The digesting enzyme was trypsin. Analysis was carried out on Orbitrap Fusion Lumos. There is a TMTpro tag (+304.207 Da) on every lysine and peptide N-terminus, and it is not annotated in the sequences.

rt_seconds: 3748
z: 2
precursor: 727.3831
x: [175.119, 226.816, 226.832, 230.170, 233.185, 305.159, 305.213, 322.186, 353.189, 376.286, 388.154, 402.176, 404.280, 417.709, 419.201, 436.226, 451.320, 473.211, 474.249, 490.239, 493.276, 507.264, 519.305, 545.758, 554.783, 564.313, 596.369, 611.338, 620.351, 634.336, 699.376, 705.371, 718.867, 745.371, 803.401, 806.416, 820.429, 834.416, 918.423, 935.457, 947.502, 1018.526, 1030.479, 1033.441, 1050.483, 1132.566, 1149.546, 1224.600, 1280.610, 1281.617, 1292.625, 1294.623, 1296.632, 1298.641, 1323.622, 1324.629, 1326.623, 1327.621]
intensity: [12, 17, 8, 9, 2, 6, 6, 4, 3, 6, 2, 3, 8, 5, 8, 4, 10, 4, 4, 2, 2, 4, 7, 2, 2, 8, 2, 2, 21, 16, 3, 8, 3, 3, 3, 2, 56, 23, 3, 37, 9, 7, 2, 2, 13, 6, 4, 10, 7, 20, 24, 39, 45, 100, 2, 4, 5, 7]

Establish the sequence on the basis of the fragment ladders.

The precursor appears at m/z 727.3831 with charge 2+; its neutral mass is 1452.752 Da.

y series from the C-terminal end, starting value H2O + H+ (19.018):
y1 175.119: +156.101 = R
y2 322.186: +147.067 = F
y3 436.226: +114.040 = N
y4 507.264: +71.038 = A
y5 620.351: +113.087 = L/I
y7 820.429: +200.078 = a gap, perhaps A + E, or C + P
y8 935.457: +115.028 = D
y9 1050.483: +115.026 = D
Gap from the last y ion to MH+: 403.28 = V with the terminal +304.21

b series, N-terminal end first, starting from the mass of a proton (1.007):
b1 404.280: +403.273 = V with the terminal +304.21
b2 519.305: +115.025 = D
b3 634.336: +115.031 = D
b4 705.371: +71.035 = A
b5 834.416: +129.045 = E
b6 947.502: +113.086 = L/I
b7 1018.526: +71.024 = A
b8 1132.566: +114.040 = N
What remains between the final b ion and the whole peptide (MH+, less water)? 303.18 = a gap, perhaps F + R

Answer: the peptide is VDDAELANFR, with calculated mass 1452.753 Da. Caveat: nothing in these steps tells L from I.

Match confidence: very high
Matched peaks: y1 175.12, y2-NH3 305.16, cleaved tag 305.21, y2 322.19, a1 376.29, b1 404.28, y3-NH3 419.20, y3 436.23, y4-NH3 490.24, y4 507.26, b2 519.31, y5 620.35, b3 634.34, b4 705.37, prec-NH3^2+ 718.87, y7-NH3 803.40, a5 806.42, y7 820.43, b5 834.42, y8-NH3 918.42, y8 935.46, b6 947.50, b7 1018.53, y9 1050.48, b8 1132.57